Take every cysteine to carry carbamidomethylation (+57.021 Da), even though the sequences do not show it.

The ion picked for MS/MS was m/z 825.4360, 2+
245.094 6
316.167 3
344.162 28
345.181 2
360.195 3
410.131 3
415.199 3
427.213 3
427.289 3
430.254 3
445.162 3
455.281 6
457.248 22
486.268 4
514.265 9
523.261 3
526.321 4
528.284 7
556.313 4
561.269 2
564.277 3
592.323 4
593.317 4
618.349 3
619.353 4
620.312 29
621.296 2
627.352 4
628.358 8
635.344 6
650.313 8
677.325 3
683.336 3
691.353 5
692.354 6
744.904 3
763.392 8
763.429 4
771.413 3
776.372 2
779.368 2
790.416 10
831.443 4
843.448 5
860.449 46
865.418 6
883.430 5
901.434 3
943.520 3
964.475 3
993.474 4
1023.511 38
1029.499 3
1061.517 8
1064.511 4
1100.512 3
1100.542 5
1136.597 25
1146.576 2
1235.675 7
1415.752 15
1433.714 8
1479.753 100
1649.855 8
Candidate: VAPM[+15.9949]VLYPISSTEAR, almost certain, 99%
Monoisotopic mass: 1648.8494 Da
Precursor mass error: +4.8 ppm
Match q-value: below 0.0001
Precursor neutral mass: 1648.857 Da
Residues whose order the peaks leave open: V1-A2, P3-M4, S10-R15
Ions assigned: internal-PM[+15.9949] at 245.09, internal-PM[+15.9949]V at 344.16, internal-M[+15.9949]VL at 360.20, b4 at 415.20, internal-PM[+15.9949]VL at 457.25, b5 at 514.27, internal-M[+15.9949]VLY at 523.26, internal-PM[+15.9949]VLY at 620.31, b6 at 627.35, y6 at 650.31, y12-NH3++ at 683.34, y7 at 763.39, b7 at 790.42, y8 at 860.45, y9 at 1023.51, y10 at 1136.60, y11 at 1235.68, y13-CH4SO at 1415.75, y13 at 1479.75, precursor at 1649.86

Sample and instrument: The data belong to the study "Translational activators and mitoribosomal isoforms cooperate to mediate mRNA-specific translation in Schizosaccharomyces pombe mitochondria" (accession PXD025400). Species: Schizosaccharomyces pombe 927. Sample details: material: mitochondria; extract: anti-cMyc immunoprecipitate. Proteins were proteolysed with trypsin. Spectra from timsTOF Pro.